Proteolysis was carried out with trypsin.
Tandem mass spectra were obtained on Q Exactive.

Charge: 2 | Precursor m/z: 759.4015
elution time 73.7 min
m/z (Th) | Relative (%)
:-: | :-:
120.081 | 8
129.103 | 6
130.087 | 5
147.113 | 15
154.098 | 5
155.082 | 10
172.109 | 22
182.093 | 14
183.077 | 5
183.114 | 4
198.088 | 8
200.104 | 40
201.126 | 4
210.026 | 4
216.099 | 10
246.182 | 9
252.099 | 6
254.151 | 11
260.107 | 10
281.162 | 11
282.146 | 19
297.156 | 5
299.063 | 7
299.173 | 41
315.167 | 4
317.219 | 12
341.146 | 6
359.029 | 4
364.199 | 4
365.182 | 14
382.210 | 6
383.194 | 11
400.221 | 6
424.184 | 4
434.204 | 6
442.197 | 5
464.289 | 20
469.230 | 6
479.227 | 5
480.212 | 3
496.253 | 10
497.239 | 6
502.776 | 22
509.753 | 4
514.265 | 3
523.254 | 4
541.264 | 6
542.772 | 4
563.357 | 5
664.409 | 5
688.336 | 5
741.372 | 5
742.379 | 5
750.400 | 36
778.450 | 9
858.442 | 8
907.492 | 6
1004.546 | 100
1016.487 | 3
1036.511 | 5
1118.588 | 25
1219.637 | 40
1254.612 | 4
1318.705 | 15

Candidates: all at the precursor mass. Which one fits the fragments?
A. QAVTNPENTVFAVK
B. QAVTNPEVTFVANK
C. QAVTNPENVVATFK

A
Looking at matched b and y ions, we get 17 for A, 12 for B and 13 for C.

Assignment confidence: almost certain, 99%
Annotated peaks: 1004.546 y9, 299.173 b3, 200.104 b2, 1219.637 y11, 750.400 prec-H2O²⁺, 1118.588 y10, 502.776 y9²⁺, 172.109 a2, 464.289 y4, 282.146 b3-NH3, 1318.705 y12, 147.113 y1, 182.093 b2-H2O, 317.219 y3, 281.162 b3-H2O, 383.194 b4-NH3, 496.253 b5-H2O, 216.099 TN internal, 246.182 y2, 778.450 y7, 198.088 TN-H2O internal, 120.081 imm(F), 341.146 NPE internal, 907.492 y8, 382.210 b4-H2O, 541.264 PENTV internal, 497.239 b5-NH3, 129.103 y1-H2O, 400.221 b4, 1036.511 b10-H2O, 563.357 y5, 183.077 b2-NH3, 442.197 TNPE internal, 297.156 VTN-H2O internal, 688.336 PENTVF internal, 130.087 y1-NH3, 664.409 y6, 201.126 VT internal, 183.114 VT-H2O internal, 1254.612 b12-H2O, 315.167 VTN internal, 514.265 b5